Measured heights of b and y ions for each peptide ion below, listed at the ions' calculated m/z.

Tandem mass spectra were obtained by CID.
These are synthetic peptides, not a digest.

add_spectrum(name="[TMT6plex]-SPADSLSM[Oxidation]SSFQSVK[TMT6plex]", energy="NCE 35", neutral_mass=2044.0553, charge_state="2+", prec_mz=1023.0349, peakList=[(600.319, 1.00, "b4"), (1445.751, 0.53, "y11"), (376.276, 0.28, "y1"), (864.937, 0.24, "y14^2"), (562.376, 0.16, "y3"), (800.435, 0.16, "b6"), (924.535, 0.13, "y6"), (1245.635, 0.13, "y9"), (687.351, 0.12, "b5"), (1728.868, 0.12, "y14"), (690.435, 0.11, "y4"), (1669.794, 0.11, "b14"), (317.202, 0.10, "b1"), (837.503, 0.09, "y5"), (887.467, 0.09, "b7"), (1011.567, 0.07, "y7"), (475.344, 0.06, "y2"), (1483.694, 0.06, "b12"), (485.292, 0.05, "b3"), (1034.503, 0.04, "b8"), (1158.603, 0.04, "y8"), (1355.635, 0.03, "b11"), (1358.719, 0.03, "y10"), (1560.778, 0.03, "y12"), (1570.726, 0.03, "b13"), (780.892, 0.02, "y12^2"), (1121.535, 0.02, "b9"), (1208.567, 0.02, "b10"), (579.805, 0.01, "y8^2")])

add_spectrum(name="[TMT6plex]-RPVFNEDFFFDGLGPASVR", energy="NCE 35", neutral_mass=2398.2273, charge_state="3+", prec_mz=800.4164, peakList=[(544.290, 1.00, "b7^2"), (822.406, 0.77, "b11^2"), (756.436, 0.52, "y8"), (691.359, 0.39, "b9^2"), (586.331, 0.35, "y6"), (907.459, 0.29, "b13^2"), (617.825, 0.28, "b8^2"), (850.917, 0.23, "b12^2"), (764.893, 0.21, "b10^2"), (871.463, 0.17, "y9"), (935.970, 0.16, "b14^2"), (529.309, 0.15, "y5"), (1018.532, 0.14, "y10"), (1312.668, 0.13, "y12"), (699.415, 0.07, "y7"), (486.777, 0.06, "b6^2"), (1020.015, 0.06, "b16^2"), (1165.600, 0.06, "y11"), (1087.573, 0.05, "b7"), (422.256, 0.04, "b5^2"), (1234.642, 0.04, "b8"), (386.271, 0.03, "b1"), (778.873, 0.03, "y14^2"), (1113.065, 0.03, "b18^2"), (1381.710, 0.03, "b9"), (361.219, 0.02, "y3"), (583.304, 0.02, "y11^2"), (843.504, 0.02, "b5"), (1427.695, 0.02, "y13"), (432.257, 0.01, "y4"), (909.428, 0.01, "y16^2"), (972.546, 0.01, "b6"), (1063.531, 0.01, "b17^2")])

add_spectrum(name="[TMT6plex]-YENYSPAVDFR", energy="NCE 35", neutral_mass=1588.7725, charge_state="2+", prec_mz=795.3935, peakList=[(1268.600, 1.00, "b9"), (322.187, 0.72, "y2"), (886.414, 0.26, "b5"), (522.276, 0.11, "b2"), (636.319, 0.11, "b3"), (1068.511, 0.11, "y9"), (1153.573, 0.09, "b8"), (393.234, 0.07, "b1"), (704.373, 0.07, "y6"), (799.382, 0.07, "b4"), (1197.553, 0.07, "y10"), (1054.504, 0.06, "b7"), (954.468, 0.05, "y8"), (1415.668, 0.04, "b10"), (304.164, 0.01, "y5^2"), (437.214, 0.01, "y3"), (536.283, 0.01, "y4")])

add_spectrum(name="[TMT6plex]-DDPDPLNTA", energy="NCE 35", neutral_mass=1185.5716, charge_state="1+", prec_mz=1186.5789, peakList=[(672.304, 1.00, "b4"), (460.224, 0.66, "b2"), (345.197, 0.06, "b1"), (727.362, 0.06, "y7"), (882.441, 0.05, "b6"), (996.484, 0.05, "b7"), (515.282, 0.04, "y5"), (557.277, 0.04, "b3"), (842.389, 0.02, "y8"), (1097.531, 0.02, "b8"), (769.357, 0.01, "b5")])

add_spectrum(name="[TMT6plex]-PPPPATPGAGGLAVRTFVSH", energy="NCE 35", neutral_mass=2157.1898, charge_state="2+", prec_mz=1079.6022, peakList=[(1029.584, 1.00, "y9"), (1831.981, 0.40, "y19"), (1002.067, 0.24, "b19^2"), (1368.738, 0.24, "y14"), (958.551, 0.21, "b18^2"), (916.500, 0.18, "y8"), (790.466, 0.15, "b6"), (1734.929, 0.15, "y18"), (867.968, 0.13, "y18^2"), (689.418, 0.08, "b5"), (746.394, 0.08, "y6"), (1637.876, 0.08, "y17"), (1015.577, 0.06, "b9"), (1469.786, 0.06, "y15"), (909.017, 0.05, "b17^2"), (944.540, 0.05, "b8"), (784.959, 0.03, "b15^2"), (845.463, 0.03, "y7"), (1143.627, 0.03, "y11"), (1412.810, 0.03, "b14"), (424.276, 0.02, "b2"), (835.483, 0.02, "b16^2"), (887.519, 0.02, "b7"), (1214.664, 0.02, "y12"), (1242.704, 0.02, "b12"), (1313.741, 0.02, "b13")])

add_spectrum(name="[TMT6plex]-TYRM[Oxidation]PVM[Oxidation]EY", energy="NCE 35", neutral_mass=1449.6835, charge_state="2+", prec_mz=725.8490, peakList=[(635.312, 1.00, "b8^2"), (570.791, 0.35, "b7^2"), (654.280, 0.28, "y5"), (650.382, 0.18, "b3"), (797.418, 0.18, "b4"), (497.273, 0.17, "b6^2"), (458.159, 0.15, "y3"), (993.539, 0.12, "b6"), (560.744, 0.08, "y8^2"), (331.218, 0.07, "b1"), (494.281, 0.07, "b2"), (1120.480, 0.07, "y8"), (557.228, 0.06, "y4"), (801.316, 0.06, "y6"), (1140.574, 0.05, "b7"), (957.417, 0.04, "y7"), (399.212, 0.03, "b4^2"), (311.124, 0.02, "y2"), (447.739, 0.02, "b5^2"), (479.212, 0.01, "y7^2")])

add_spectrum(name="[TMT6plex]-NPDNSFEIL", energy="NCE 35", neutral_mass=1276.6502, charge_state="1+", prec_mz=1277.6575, peakList=[(1146.563, 1.00, "b8"), (1033.479, 0.87, "b7"), (556.293, 0.27, "b3"), (904.436, 0.18, "b6"), (934.452, 0.13, "y8"), (757.368, 0.11, "b5"), (670.336, 0.09, "b4"), (441.266, 0.01, "b2")])

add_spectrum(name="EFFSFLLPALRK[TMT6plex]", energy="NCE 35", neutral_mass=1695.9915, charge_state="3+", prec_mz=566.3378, peakList=[(407.279, 1.00, "y5^2"), (463.821, 0.87, "y6^2"), (520.363, 0.72, "y7^2"), (593.897, 0.51, "y8^2"), (637.413, 0.48, "y9^2"), (710.948, 0.37, "y10^2"), (771.371, 0.05, "b6"), (277.118, 0.04, "b2"), (376.276, 0.03, "y1"), (424.187, 0.03, "b3"), (658.287, 0.03, "b5"), (884.455, 0.03, "b7"), (511.219, 0.02, "b4"), (266.692, 0.01, "y2^2"), (358.753, 0.01, "y4^2"), (532.377, 0.01, "y2")])

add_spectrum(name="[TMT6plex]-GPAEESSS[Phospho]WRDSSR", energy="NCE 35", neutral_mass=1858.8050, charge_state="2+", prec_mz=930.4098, peakList=[(887.431, 1.00, "b7"), (713.367, 0.12, "b5"), (584.324, 0.11, "b4"), (843.354, 0.11, "b13^2"), (349.183, 0.10, "y3"), (800.399, 0.10, "b6"), (787.318, 0.07, "y13^2"), (464.210, 0.06, "y4"), (806.390, 0.06, "y6"), (738.791, 0.05, "y12^2"), (756.322, 0.05, "b11^2"), (799.838, 0.05, "b12^2"), (973.389, 0.05, "y7"), (1147.453, 0.05, "y9"), (1511.636, 0.05, "b11"), (1685.701, 0.05, "b13"), (703.273, 0.04, "y11^2"), (455.282, 0.03, "b3"), (574.230, 0.03, "y9^2"), (1276.495, 0.03, "y10"), (487.198, 0.02, "y7^2"), (620.311, 0.02, "y5"), (638.751, 0.02, "y10^2"), (698.808, 0.02, "b10^2"), (1060.421, 0.02, "y8"), (1240.508, 0.02, "b9"), (1396.610, 0.02, "b10"), (287.192, 0.01, "b1"), (384.244, 0.01, "b2")])